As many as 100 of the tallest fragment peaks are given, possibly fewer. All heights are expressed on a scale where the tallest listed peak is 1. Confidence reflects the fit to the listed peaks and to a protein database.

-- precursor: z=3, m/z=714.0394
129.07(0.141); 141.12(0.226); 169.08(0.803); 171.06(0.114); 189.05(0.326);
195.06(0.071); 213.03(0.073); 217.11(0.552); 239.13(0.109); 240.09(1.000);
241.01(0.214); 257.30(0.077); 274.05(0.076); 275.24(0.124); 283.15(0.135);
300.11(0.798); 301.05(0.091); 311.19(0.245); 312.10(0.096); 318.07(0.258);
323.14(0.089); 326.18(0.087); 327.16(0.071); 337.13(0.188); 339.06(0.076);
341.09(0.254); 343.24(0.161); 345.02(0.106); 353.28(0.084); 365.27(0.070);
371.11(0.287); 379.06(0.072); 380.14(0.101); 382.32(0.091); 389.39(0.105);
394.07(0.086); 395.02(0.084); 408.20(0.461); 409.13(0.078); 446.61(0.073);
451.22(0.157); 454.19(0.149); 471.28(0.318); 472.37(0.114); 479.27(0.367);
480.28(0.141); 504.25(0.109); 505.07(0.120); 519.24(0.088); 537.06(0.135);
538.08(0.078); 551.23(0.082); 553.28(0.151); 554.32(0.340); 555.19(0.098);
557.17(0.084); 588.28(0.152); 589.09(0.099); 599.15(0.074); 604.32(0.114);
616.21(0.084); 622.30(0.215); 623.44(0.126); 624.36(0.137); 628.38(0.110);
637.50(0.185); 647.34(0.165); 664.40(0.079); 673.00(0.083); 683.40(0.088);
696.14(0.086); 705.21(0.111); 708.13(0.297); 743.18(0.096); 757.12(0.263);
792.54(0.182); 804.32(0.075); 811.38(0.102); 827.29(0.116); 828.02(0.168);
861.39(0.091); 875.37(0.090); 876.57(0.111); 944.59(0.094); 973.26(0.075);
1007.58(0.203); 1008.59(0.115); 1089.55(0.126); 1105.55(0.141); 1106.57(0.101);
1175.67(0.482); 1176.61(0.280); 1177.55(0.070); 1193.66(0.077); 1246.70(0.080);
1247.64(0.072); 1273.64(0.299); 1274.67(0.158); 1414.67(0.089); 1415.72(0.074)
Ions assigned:
- y2, 275.24
- y4, 471.28
- y9, 1105.55
- y9++, 553.28
- y11, 1273.64
- y11++, 637.50
- y12++, 673.00
- y14++, 757.12
- y15++, 792.54
- y16++, 828.02
- y17++, 876.57
- b2, 217.11
- b3, 318.07
- b4++, 195.06
- b6, 557.17
- b14++, 616.21
- y1-H2O, 129.07
- y2-H2O, 257.30
- y5-H3PO4, 554.32
- y7-H3PO4, 811.38
- y9-H3PO4, 1007.58
- y11-H3PO4, 1175.67
- y12-H3PO4, 1246.70
- b3-H2O, 300.11
- b4-H2O, 371.11
- a2, 189.05
- b7 or y11-H2O++, 628.38
- y4 isotope, 472.37
- y5-H3PO4 isotope, 555.19
- y9 isotope, 1106.57
- y12-H3PO4 isotope, 1247.64
- y11 isotope, 1274.67
Proposed peptides:
- SETAPAAPAAPAPVEKT(+79.97)PVKK (very high)
Formula: C92H155N24O32P
Theoretical neutral mass: 2139.0977 Da
Precursor mass error: -0.6 ppm
Matched intensity: 39%
Backbone bonds with an ion: 12 of 20
From protein: Histone H1.3 (H1-3, P43277)
Residues: 2-22
Protein's organism: Mus musculus

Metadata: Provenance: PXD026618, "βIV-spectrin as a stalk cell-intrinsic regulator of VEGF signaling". The sample was sourced from Mus musculus. Instrument: Orbitrap Fusion Lumos. Fragment m/z values are accurate only to about 0.5.